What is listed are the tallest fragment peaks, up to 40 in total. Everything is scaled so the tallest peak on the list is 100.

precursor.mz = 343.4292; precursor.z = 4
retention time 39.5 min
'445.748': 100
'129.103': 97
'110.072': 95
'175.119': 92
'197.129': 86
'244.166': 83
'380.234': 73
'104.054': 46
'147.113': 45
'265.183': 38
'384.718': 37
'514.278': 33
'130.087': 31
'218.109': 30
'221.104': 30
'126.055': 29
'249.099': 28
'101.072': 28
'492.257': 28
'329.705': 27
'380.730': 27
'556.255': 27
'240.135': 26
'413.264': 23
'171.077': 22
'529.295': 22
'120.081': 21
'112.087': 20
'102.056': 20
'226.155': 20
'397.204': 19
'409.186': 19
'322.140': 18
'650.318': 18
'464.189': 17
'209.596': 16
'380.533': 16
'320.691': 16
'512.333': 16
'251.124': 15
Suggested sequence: QSQHMTEVVRR (confident)
Precursor error: -0.6 ppm
Explained intensity: 38%
Protein match: Cellular tumor antigen p53 (TP53, P04637)
Residues whose order the peaks leave open: Q1-Q3, M5-T6, V8-R10
Ion assignments:
* 175.119 = y1
* 265.183 = y4(2+)
* 329.705 = y5(2+)
* 445.748 = y7(2+)
* 514.278 = y8(2+)
* 413.264 = y3-17
* 512.333 = y4-17
* 464.189 = b4-17
* 101.072 = a1
* 102.056 = imm E
* 104.054 = imm M
* 110.072 = imm H
* 112.087 = imm R-17

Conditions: Sample source (organism): Homo sapiens. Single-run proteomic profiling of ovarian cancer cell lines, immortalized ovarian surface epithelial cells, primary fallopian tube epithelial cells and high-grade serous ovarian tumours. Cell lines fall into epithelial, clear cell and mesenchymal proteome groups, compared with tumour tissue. Recorded for this sample: material: cell line; strain: PEO1. Cleaved with trypsin. Fragmentation mode: HCD.